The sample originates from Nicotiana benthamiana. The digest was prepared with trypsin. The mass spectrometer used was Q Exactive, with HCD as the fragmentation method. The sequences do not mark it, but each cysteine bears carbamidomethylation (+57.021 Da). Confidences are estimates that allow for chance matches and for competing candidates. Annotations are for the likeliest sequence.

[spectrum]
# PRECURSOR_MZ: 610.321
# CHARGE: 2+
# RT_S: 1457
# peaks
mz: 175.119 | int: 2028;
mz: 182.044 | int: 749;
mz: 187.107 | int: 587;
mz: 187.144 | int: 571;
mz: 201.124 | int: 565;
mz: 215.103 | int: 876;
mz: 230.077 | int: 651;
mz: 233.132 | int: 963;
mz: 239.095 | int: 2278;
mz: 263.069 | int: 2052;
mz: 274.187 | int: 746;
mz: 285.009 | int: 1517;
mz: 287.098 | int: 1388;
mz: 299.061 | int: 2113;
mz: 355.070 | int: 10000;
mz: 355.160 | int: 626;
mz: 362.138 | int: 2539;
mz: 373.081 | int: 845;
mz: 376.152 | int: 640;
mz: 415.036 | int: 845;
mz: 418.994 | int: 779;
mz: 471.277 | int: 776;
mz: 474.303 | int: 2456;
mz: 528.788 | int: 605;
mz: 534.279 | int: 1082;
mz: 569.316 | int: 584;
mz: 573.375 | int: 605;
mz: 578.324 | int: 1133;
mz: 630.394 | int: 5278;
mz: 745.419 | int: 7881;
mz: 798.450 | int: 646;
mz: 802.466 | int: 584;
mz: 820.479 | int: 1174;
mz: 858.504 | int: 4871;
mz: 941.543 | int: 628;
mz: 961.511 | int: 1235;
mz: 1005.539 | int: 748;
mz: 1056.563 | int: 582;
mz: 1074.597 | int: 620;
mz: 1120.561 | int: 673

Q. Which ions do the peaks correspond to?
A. 175.119 is y(1) +R; 274.187 is y(2) +V; 474.303 is y(4) +TV; 573.375 is y(5) +V; 630.394 is y(6) +G; 745.419 is y(7) +D; 858.504 is y(8) +L; 1005.539 is y(9) +M[Oxidation]; 1120.561 is y(10) +D; 215.103 is b(2) +VD; 362.138 is b(3) +M[Oxidation]; 941.543 is y(9)-CH4SO; 1056.563 is y(10)-CH4SO; 187.107 is a(2); 578.324 is p-CH4SO²⁺; 201.124 is int. VT; 263.069 is int. DM[Oxidation]; 376.152 is int. DM[Oxidation]L

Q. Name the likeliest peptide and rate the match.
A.
#1 VDM[Oxidation]LDGVTVVR | 99%

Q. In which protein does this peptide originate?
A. 60S ribosomal protein L9-1 (LOC104248939, A0A1U7YNN3, Nicotiana sylvestris), residues 129 to 139.

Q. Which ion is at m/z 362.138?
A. That peak, m/z 362.138, is b(3): the first 3 residues (VDM), charge 1+.

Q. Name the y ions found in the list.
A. y1, y2, y4, y5, y6, y7, y8, y9 and y10.

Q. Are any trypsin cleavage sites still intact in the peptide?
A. No, none.